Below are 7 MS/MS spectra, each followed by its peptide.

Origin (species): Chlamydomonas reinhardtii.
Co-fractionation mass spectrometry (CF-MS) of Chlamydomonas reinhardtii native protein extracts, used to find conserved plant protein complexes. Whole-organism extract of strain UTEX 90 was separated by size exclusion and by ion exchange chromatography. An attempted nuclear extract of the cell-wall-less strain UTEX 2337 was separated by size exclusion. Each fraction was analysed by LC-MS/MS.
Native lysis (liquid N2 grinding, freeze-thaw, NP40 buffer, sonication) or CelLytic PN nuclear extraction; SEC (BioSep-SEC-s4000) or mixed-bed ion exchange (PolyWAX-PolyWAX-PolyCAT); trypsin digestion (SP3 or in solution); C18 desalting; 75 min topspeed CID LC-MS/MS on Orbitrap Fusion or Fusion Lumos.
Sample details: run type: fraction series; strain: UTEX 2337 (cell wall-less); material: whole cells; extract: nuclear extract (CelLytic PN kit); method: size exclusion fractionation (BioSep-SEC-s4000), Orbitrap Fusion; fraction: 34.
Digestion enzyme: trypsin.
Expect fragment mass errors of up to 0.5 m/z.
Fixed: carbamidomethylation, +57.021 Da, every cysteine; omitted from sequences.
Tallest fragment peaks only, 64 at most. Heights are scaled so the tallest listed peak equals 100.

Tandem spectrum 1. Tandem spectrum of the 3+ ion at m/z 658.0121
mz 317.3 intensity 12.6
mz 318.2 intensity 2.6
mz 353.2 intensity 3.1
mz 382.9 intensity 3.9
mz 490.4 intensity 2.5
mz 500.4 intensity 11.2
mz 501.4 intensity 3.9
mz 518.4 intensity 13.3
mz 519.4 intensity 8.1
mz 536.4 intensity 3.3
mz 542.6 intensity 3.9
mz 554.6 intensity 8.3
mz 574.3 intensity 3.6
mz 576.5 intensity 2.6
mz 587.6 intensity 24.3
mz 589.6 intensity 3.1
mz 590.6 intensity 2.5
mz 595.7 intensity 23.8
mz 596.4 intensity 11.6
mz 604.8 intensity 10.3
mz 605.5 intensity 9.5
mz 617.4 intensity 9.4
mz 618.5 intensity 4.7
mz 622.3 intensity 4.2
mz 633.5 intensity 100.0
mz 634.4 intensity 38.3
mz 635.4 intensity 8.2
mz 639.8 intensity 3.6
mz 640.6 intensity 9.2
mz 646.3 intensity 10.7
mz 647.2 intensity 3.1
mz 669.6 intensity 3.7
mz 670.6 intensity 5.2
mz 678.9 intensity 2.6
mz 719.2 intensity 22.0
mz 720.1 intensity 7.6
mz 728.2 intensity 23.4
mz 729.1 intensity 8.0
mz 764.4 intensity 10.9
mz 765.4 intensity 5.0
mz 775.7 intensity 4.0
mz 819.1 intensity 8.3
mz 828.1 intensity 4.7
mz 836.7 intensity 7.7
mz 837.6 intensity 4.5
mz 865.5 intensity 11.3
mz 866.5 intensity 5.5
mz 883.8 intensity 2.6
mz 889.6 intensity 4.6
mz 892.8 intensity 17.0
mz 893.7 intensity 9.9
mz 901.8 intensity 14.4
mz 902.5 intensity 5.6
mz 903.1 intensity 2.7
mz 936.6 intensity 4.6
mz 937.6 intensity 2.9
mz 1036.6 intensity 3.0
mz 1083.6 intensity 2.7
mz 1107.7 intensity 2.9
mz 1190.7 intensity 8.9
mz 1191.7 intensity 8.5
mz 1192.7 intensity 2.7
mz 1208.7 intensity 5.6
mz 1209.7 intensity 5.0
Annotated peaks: y4 536.4 | y5 +P 633.5 | y5^2 317.3 | y6 +M 764.4 | y6^2 382.9 | y7 +T 865.5 | y8 +A 936.6 | y9 +F 1083.6 | y9^2 542.6 | y13^2 728.2 | y15^2 +SL 828.1 | y16^2 +F 901.8 | b5 518.4 | b6 +V 617.4 | b9 +NSA 889.6 | b10 +F 1036.6 | b11 +A 1107.7 | b11^2 554.6 | b12 +T 1208.7 | b12^2 604.8 | b13^2 +M 670.6 | y15-H2O^2 819.1 | y16-H2O^2 892.8 | b5-H2O 500.4 | b12-H2O 1190.7 | a5 490.4 | b14^2 or y13-H2O^2 719.2 | b5-H2O isotope 501.4 | b6 isotope 618.5 | y5 isotope 634.4 | y6 isotope 765.4 | y7 isotope 866.5 | y8 isotope 937.6 | b12 isotope 1209.7
Likeliest peptide: AVFSLVNSAFATMPFTLR
Posterior probability: 0.99
Also possible: none in contention
Mass error: -7.3 ppm
Residues whose order the peaks leave open: A1-V2, S4-L5, N7-A9, F15-R18

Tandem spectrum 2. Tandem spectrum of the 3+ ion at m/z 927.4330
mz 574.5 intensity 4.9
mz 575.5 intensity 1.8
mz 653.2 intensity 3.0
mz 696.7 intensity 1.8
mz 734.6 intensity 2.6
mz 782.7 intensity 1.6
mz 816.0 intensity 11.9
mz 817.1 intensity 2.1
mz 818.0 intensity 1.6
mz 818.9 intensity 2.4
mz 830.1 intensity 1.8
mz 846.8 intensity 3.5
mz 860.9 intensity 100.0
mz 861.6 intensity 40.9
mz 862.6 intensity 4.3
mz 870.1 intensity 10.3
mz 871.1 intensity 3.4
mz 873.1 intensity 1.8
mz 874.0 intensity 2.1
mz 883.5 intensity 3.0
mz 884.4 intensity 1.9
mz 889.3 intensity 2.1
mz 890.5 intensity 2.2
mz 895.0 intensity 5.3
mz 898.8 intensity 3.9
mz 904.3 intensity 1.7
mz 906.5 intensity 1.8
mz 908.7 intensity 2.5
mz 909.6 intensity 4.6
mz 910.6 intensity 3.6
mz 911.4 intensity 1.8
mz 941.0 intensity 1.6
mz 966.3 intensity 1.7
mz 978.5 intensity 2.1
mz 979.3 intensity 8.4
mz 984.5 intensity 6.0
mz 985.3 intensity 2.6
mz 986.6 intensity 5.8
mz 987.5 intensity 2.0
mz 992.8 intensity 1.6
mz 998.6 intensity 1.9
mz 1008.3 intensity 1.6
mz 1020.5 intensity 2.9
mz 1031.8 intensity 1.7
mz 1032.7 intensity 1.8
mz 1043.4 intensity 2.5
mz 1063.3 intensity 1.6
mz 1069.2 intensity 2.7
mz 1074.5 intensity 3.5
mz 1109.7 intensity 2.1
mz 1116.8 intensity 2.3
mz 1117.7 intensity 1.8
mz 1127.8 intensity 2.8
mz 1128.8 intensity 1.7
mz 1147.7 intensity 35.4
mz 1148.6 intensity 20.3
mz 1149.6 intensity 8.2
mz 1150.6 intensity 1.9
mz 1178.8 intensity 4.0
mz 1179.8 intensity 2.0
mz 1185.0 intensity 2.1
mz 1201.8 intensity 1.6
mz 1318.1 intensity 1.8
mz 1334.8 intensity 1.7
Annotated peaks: y8 1043.4 | b20^2 1178.8 | y5-H2O 653.2 | b15-H2O^2 or b15-NH3^2 860.9
Likeliest peptide: GILEGNKYTEEVIYKEENMDYDK
Posterior probability: 0.90
Also possible: none in contention
Mass error: -4.6 ppm
Residues whose order the peaks leave open: G1-K15, E16-D20, Y21-K23

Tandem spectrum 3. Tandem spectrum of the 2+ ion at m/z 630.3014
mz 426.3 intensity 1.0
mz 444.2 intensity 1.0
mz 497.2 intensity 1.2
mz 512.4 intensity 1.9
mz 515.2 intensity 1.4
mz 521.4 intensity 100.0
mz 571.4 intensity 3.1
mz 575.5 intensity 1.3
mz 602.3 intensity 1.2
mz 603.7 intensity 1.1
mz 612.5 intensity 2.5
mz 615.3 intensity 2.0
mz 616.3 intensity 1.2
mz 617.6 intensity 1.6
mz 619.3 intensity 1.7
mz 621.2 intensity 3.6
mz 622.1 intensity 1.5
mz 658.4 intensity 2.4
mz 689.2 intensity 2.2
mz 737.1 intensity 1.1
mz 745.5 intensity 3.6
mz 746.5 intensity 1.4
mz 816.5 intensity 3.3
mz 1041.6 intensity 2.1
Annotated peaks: y7 571.4 | y8 +S 658.4 | y9 +S 745.5 | y10 +A 816.5 | y13 +PGA 1041.6 | y13^2 521.4 | b7 602.3 | b8 +S 689.2 | precursor-H2O^2 621.2 | y9 isotope 746.5
Likeliest peptide: SMPGAASSPGAAGAK
Posterior probability: 0.90
Also possible: none in contention
Mass error: -7.4 ppm
Residues whose order the peaks leave open: S1-M2, P3-A5, P9-K15

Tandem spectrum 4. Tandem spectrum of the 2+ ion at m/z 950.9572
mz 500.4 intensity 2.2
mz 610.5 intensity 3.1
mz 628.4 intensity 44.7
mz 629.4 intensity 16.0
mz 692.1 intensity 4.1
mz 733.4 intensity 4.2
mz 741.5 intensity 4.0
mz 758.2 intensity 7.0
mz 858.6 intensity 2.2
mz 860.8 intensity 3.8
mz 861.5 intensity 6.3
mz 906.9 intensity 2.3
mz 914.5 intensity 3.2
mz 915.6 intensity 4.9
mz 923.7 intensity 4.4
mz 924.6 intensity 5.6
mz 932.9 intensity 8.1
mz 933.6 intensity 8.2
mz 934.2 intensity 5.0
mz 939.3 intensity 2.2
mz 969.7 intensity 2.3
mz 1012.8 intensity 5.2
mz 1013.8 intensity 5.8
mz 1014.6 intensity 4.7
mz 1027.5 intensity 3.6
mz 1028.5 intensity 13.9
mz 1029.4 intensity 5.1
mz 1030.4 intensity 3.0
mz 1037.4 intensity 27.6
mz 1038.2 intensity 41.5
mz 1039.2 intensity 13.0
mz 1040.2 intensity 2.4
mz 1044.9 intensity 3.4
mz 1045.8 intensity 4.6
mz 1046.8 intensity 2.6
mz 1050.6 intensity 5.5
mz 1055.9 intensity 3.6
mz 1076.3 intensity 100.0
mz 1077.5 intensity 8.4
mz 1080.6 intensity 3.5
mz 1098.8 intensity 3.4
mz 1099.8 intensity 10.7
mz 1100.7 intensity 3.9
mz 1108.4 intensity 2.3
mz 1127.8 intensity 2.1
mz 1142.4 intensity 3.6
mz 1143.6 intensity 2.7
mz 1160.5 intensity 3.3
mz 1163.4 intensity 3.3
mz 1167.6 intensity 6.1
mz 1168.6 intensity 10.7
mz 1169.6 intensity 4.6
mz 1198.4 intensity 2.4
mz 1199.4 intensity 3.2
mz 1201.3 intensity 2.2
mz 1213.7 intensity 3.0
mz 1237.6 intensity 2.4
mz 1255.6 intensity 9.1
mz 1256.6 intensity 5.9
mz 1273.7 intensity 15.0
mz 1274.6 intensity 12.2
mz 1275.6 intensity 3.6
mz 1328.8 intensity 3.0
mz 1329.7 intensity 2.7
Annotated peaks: y6 628.4 | y7 +L 741.5 | y11 1213.7 | y12 +D 1328.8 | b10 1160.5 | b11 +L 1273.7 | y10-H2O 1080.6 | b10-H2O 1142.4 | b11-H2O 1255.6 | y6 isotope 629.4 | b10-H2O isotope 1143.6 | b11-H2O isotope 1256.6 | b11 isotope 1274.6 | y12 isotope 1329.7
Likeliest peptide: WGDTLDDEDLLPPSVTK
Posterior probability: 0.90
Also possible: none in contention
Mass error: -5.4 ppm
Residues whose order the peaks leave open: W1-L5, D7-L10, P12-K17

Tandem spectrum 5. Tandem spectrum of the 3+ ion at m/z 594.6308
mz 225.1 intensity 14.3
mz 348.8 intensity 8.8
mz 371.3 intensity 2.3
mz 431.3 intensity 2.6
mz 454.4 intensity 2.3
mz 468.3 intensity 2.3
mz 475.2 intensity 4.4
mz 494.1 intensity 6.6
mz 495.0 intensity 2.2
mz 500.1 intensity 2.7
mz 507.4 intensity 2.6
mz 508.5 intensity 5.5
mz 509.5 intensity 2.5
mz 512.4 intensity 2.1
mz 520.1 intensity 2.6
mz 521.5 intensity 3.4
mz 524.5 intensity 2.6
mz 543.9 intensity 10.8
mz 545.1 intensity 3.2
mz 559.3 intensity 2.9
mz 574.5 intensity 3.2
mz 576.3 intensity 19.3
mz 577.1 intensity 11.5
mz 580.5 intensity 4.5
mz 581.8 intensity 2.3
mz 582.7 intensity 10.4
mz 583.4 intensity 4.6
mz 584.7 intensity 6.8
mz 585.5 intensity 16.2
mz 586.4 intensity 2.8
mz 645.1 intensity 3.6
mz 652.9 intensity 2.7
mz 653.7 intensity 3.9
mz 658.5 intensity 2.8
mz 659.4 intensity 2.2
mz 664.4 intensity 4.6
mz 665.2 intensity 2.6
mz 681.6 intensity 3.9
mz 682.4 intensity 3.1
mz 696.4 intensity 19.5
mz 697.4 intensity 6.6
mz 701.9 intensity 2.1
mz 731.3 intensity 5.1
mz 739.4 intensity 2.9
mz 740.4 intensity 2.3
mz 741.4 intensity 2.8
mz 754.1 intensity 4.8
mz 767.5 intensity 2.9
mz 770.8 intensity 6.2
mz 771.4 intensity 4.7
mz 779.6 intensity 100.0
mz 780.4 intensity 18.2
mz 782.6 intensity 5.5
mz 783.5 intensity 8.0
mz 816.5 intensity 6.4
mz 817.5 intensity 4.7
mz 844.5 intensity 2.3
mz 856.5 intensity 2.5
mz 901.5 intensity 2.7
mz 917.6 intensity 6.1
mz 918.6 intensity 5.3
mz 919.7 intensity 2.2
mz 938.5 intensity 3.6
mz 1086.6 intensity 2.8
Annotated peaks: y4 468.3 | y6 +PM 696.4 | y6^2 348.8 | y7 +A 767.5 | y9 +GN 938.5 | y12^2 +YFI 681.6 | y14^2 +PV 779.6 | b2 +SH 225.1 | b7 844.5 | b8 +G 901.5 | b10 +NA 1086.6 | b10^2 543.9 | y6 isotope 697.4
Likeliest peptide: SHPVYFIGNAPMGHVR
Posterior probability: 0.99
Also possible: none in contention
Mass error: -7.0 ppm
Residues whose order the peaks leave open: S1-H2, P3-V4, Y5-I7, P11-M12, G13-R16

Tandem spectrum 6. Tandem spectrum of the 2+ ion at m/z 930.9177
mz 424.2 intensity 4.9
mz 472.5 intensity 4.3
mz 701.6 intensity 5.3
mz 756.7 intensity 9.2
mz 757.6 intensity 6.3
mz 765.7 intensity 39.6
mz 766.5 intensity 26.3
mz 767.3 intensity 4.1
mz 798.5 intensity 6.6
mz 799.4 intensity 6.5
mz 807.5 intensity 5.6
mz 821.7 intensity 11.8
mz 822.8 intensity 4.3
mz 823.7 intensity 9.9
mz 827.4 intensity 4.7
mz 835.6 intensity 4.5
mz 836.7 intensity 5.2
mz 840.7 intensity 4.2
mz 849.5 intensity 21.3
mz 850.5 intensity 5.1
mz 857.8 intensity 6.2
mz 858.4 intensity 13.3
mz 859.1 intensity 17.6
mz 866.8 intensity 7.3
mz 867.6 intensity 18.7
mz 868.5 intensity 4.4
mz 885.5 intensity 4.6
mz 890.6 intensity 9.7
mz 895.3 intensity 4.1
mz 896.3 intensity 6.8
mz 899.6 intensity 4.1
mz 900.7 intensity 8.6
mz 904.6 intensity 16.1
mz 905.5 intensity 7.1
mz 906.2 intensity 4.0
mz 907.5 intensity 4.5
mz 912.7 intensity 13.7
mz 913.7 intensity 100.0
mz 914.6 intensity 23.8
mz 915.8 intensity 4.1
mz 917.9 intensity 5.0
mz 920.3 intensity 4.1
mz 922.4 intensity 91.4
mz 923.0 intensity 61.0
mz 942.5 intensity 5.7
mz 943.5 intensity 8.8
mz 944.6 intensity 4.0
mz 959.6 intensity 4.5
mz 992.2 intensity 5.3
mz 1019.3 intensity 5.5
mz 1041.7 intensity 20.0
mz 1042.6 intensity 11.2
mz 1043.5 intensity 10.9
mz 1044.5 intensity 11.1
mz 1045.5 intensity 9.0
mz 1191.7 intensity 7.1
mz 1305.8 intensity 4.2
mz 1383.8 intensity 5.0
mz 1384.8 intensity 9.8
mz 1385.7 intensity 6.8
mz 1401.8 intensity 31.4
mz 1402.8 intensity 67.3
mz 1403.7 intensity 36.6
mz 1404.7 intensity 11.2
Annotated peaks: y7 885.5 | y8 +G 942.5 | y12 1401.8 | y13^2 +K 765.7 | y12-H2O 1383.8 | y12-NH3 1384.8 | y12-NH3 isotope 1385.7
Likeliest peptide: ESDKPNFTGSYYSHTK
Posterior probability: 0.99
Also possible: none in contention
Mass error: -6.3 ppm
Residues whose order the peaks leave open: E1-D3, P5-T8, S10-K16

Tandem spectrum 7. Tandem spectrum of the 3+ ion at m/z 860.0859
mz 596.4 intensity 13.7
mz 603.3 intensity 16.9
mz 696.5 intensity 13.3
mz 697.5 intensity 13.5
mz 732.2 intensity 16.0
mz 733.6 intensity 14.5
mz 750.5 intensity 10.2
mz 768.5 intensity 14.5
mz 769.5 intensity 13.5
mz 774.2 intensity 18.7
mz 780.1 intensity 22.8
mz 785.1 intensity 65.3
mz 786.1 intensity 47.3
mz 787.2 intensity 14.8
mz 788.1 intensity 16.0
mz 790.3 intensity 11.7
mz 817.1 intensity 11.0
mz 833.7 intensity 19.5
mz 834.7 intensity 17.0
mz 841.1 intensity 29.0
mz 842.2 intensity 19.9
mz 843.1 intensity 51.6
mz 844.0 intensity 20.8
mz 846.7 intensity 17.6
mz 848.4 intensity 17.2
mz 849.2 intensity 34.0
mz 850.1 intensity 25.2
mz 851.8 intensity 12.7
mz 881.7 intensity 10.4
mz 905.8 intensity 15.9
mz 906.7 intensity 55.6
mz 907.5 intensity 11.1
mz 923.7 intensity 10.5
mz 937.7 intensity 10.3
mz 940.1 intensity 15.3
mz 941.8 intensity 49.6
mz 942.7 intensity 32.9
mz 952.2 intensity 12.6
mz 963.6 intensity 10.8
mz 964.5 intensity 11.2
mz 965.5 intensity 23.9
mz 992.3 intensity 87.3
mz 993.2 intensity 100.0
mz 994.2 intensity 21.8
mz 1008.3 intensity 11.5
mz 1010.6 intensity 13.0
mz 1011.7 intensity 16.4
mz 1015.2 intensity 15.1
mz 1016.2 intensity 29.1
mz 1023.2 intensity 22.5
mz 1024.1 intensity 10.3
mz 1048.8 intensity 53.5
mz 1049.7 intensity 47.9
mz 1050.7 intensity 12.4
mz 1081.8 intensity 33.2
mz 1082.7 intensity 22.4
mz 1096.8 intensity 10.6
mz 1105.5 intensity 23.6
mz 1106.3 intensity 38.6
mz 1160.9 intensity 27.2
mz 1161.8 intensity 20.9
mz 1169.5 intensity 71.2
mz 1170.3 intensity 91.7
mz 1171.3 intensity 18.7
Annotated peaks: y7 732.2 | y14^2 785.1 | y15^2 +E 849.2 | y16^2 +L 905.8 | y17^2 +A 941.8 | y18^2 +T 992.3 | y19^2 +L 1048.8 | y21^2 +QL 1169.5 | b5 596.4 | b6 +T 697.5 | b7 +A 768.5 | b8 +L 881.7 | b9 +E 1010.6 | b14^2 817.1
Likeliest peptide: LQQLLTALEPHMEQVDGGEEGRQ
Posterior probability: 0.99
Also possible: none in contention
Mass error: -5.2 ppm
Residues whose order the peaks leave open: L1-Q2, Q3-L4, P10-Q14, V15-D16, G17-Q23